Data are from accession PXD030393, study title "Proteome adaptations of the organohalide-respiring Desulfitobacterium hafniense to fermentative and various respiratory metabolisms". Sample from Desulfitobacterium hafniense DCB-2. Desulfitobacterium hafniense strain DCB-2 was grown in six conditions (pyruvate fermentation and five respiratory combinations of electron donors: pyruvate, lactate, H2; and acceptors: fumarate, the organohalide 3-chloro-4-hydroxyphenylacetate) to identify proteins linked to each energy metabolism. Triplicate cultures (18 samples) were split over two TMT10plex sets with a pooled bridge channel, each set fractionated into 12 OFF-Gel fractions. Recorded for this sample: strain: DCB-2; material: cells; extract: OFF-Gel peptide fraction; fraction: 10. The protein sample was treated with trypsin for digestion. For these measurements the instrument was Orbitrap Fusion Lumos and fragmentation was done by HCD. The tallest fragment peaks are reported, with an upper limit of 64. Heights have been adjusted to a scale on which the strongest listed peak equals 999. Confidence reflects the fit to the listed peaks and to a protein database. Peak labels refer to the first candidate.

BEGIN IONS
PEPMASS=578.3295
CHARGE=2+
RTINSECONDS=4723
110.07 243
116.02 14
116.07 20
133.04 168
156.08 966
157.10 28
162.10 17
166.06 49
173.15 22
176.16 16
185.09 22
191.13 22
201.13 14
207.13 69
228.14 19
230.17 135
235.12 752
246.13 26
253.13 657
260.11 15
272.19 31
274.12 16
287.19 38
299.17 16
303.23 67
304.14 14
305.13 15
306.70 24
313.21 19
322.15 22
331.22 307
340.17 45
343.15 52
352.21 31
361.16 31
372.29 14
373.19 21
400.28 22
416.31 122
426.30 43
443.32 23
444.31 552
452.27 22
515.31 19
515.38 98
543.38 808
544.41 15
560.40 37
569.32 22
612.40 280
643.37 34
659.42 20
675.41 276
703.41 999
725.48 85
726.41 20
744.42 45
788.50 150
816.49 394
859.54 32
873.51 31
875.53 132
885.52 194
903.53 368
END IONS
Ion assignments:
156.08 → y1 +H
253.13 → y2 +P
340.17 → y3 +S
331.22 → b1 +[+229.1629]-T
444.31 → b2 +I
543.38 → b3 +V
703.41 → b4 +C[+57.0215]
816.49 → b5 +L
903.53 → b6 +S
235.12 → y2-H2O
322.15 → y3-H2O
426.30 → b2-H2O
885.52 → b6-H2O
303.23 → a1
416.31 → a2
515.38 → a3
675.41 → a4
788.50 → a5
875.53 → a6
569.32 → precursor-H2O^2
157.10 → int. SP-CO
185.09 → int. SP
201.13 → int. LS
246.13 → int. C[+57.0215]L-CO
260.11 → int. VC[+57.0215]
274.12 → int. C[+57.0215]L
343.15 → int. C[+57.0215]LS-H2O
361.16 → int. C[+57.0215]LS
373.19 → int. IVC[+57.0215]
110.07 → imm. H
133.04 → imm. C(cam)
230.17 → cleaved tag
Best hit: [+229.1629]-TIVC[+57.0215]LSPH
Confidence: 99%
Matched intensity: 87% | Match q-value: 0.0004 | From protein: Cysteine-rich domain-containing protein (Dhaf_2911, B8FYL1) | Species: Desulfitobacterium hafniense